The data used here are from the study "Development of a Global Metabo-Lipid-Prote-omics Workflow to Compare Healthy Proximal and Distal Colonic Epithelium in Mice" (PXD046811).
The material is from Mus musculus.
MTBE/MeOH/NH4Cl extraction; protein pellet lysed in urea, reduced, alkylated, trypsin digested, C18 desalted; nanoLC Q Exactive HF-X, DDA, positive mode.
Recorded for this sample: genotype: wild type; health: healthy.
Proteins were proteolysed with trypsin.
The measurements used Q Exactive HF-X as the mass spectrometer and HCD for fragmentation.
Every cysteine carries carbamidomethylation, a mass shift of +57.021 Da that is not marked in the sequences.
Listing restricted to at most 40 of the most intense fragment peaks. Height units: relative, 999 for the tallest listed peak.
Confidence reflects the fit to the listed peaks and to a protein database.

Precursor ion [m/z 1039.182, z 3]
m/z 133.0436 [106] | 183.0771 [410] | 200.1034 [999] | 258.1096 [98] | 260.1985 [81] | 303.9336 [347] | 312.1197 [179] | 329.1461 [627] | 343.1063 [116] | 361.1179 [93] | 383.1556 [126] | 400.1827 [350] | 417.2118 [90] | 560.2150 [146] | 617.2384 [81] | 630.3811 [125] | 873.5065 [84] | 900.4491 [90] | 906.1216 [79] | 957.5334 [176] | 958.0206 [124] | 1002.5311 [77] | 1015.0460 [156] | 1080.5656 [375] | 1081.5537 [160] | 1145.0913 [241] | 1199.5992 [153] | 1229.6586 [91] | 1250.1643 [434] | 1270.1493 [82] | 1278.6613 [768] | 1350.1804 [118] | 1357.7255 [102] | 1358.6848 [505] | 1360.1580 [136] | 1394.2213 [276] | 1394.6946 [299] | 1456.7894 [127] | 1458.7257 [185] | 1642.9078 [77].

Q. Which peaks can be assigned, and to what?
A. Imm-C(cam) 133.04 | b2-NH3 183.08 | b2 200.10 | internal-QE 258.11 | y2 260.20 | b3-NH3 312.12 | b3 329.15 | internal-EAC-H2O 343.11 | internal-EAC 361.12 | b4-NH3 383.16 | b4 400.18 | b5 560.22 | b6 617.24 | y5 630.38 | y7 873.51 | y17++ 957.53 | y18++ 1015.05 | y19++ 1080.57 | y20++ 1145.09 | y10 1229.66 | y22++ 1250.16 | y23-NH3++ 1270.15 | y23++ 1278.66 | y24-NH3++ 1350.18 | y11 1357.73 | y24++ 1358.68 | y25++ 1394.22 | y12 1456.79 | y26++ 1458.73 | y14 1642.91

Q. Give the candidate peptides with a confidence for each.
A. AQEACGPLEMDSALSVVQNLEKDLQEIK
Posterior probability: 0.99

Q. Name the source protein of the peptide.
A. Talin-1 (Tln1, P26039), residues 1041 to 1068.